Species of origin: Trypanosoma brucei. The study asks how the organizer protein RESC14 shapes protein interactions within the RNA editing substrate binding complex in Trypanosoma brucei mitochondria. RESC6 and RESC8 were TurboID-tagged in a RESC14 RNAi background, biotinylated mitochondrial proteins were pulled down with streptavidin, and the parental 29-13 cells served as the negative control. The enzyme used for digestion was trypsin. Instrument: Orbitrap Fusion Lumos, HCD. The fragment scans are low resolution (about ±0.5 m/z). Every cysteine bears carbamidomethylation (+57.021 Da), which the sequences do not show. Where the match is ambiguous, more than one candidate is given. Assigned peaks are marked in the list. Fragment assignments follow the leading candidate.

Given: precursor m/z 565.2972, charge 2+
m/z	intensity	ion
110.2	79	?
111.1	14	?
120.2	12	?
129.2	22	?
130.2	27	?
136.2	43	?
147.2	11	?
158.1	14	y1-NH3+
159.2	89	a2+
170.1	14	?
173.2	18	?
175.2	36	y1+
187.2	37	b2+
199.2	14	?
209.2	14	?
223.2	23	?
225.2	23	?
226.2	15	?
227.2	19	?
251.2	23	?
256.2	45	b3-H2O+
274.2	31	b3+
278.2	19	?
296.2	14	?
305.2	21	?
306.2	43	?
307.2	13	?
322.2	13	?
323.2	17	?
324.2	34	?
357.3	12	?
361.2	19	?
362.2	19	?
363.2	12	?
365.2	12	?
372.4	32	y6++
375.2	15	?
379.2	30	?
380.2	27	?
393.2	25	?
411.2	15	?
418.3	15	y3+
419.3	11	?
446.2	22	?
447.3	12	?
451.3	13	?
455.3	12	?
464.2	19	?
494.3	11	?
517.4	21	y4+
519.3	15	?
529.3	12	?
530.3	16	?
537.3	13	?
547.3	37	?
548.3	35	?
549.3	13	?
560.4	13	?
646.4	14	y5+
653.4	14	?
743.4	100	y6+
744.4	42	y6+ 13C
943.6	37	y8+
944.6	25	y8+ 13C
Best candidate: SVSLPEVNER
Match probability: 99%
Alternative assignments: n/a
Elemental formula: C47H80N14O18
Explained intensity: 35%
Cleavages seen: 7 of 9
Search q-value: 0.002
Source protein: Flagellar attachment zone protein 1 conserved domain-containing protein (TB927.1.4310, Q4GYE7)
Location: 1263-1272
Organism: Trypanosoma brucei
Measured neutral mass: 1128.580 Da